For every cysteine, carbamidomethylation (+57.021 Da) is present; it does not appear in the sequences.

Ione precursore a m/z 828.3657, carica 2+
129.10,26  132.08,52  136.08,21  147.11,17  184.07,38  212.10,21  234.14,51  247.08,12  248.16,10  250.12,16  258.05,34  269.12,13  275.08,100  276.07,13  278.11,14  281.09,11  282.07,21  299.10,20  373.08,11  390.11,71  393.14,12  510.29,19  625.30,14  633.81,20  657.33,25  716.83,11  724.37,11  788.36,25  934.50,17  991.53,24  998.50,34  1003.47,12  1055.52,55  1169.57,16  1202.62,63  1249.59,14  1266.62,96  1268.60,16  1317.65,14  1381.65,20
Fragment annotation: 147.11 y1; 234.14 y2; 510.29 y4; 657.33 y5; 788.36 y6; 998.50 y8; 1055.52 y9; 1169.57 y10; 1266.62 y11; 633.81 y11^2; 1381.65 y12; 275.08 b2; 390.11 b3; 129.10 y1-H2O; 724.37 y6-CH4SO; 934.50 y8-CH4SO; 991.53 y9-CH4SO; 1202.62 y11-CH4SO; 1249.59 y11-NH3; 625.30 y11-NH3^2; 1317.65 y12-CH4SO; 258.05 b2-NH3; 373.08 b3-NH3; 247.08 a2; 212.10 PN internal; 269.12 PNG internal; 276.07 CD internal; 136.08 Y immonium
Rank 1: NCDPNGPLMM[Oxidation]YISK
Confidence in the match: strong
Modified residues: oxidation on M10
Calculated monoisotopic mass: 1654.7153 Da
Protein's organism: Nasonia vitripennis
Stretches of unproven order: N1-C2, P7-L8, Y11-I12

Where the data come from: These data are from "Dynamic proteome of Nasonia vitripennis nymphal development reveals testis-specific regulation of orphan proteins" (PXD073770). organism=Nasonia vitripennis. The proteins had been digested by trypsin. Data were collected on Q Exactive HF.